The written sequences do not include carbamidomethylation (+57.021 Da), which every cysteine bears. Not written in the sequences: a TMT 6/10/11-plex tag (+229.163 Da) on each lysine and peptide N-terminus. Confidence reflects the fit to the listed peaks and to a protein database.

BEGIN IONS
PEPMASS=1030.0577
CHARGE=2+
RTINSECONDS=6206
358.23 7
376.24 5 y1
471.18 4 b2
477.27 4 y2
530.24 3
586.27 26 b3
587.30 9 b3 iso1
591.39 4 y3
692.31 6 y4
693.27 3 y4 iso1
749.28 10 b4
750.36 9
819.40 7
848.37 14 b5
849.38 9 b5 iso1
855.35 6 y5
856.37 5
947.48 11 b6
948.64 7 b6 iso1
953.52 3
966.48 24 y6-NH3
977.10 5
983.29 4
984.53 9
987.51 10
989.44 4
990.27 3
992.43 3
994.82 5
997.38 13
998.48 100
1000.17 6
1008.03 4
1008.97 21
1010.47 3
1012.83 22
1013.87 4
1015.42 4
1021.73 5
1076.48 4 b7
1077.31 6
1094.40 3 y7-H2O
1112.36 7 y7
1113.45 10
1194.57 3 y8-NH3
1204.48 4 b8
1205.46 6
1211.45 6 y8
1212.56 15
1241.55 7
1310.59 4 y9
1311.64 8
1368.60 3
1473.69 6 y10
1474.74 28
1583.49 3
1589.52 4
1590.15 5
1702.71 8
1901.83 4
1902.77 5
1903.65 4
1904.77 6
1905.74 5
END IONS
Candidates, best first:
1) QIDYVVEQYTNTK (high)
Share of listed intensity explained: 32%
From protein: Prominin-1 (Prom1, O54990)
Protein positions: 212-224
Precursor neutral mass: 2058.101 Da
Stretches of unproven order: Q1-I2

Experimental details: Biological source: Mus musculus. Conditions of this sample: strain: C57BL/6J background; material: hippocampus; time: postnatal day 20; extract: total proteome (phospho-enrichment flow-through), high-pH reversed-phase fraction; tmt mix: 5 control and 5 Ndr1/2 double knockout hippocampi; fraction: high-pH fraction 4. Proteins were proteolysed with trypsin. How were the spectra acquired? On Orbitrap Eclipse, using CID. The fragment scans are low resolution (about ±0.5 m/z).